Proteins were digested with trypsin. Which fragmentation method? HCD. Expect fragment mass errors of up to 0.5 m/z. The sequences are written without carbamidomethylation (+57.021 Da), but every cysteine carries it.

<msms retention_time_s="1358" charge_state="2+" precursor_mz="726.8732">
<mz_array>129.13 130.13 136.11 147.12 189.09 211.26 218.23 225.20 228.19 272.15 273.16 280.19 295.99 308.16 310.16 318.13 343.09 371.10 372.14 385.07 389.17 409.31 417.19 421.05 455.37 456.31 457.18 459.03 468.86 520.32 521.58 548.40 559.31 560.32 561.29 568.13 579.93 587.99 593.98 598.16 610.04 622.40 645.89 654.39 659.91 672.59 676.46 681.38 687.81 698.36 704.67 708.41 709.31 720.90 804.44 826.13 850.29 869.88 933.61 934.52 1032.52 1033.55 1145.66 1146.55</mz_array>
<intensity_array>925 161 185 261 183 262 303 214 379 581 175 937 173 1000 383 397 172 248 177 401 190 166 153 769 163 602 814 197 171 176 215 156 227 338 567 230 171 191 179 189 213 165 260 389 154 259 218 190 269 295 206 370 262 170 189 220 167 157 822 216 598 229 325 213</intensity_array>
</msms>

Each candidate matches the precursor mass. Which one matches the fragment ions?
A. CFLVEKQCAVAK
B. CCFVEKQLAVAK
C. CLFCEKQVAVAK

The answer is A.

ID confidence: almost certain
Identified fragments: 147.12 (y1 +K), 218.23 (y2 +A), 548.40 (y5 +CAV), 676.46 (y6 +Q), 804.44 (y7 +K), 933.61 (y8 +E), 1032.52 (y9 +V), 1145.66 (y10 +L), 308.16 (b2 +CF), 421.05 (b3 +L), 520.32 (b4 +V), 129.13 (y1-H2O), 280.19 (a2), 934.52 (y8 isotope), 1033.55 (y9 isotope), 1146.55 (y10 isotope)